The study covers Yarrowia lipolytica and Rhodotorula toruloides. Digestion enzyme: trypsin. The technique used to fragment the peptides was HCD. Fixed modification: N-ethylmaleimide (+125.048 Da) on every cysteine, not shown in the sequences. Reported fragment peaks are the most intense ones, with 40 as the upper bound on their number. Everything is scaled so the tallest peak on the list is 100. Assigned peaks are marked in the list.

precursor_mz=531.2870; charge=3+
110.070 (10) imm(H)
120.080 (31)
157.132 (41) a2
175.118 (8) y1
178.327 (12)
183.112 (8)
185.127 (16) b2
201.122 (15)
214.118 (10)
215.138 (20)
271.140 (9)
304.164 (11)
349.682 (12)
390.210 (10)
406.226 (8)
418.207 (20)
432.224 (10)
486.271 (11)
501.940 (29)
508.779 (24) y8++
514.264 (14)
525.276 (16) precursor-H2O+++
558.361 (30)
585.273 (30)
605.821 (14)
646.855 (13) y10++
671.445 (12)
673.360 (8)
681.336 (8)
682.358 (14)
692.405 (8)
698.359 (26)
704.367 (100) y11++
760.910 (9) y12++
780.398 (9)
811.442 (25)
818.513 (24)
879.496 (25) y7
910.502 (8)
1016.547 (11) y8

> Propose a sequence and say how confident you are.
ALDYLHSLDIIYR, 99%

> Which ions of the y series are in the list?
y1, y7, y8, y10, y11 and y12.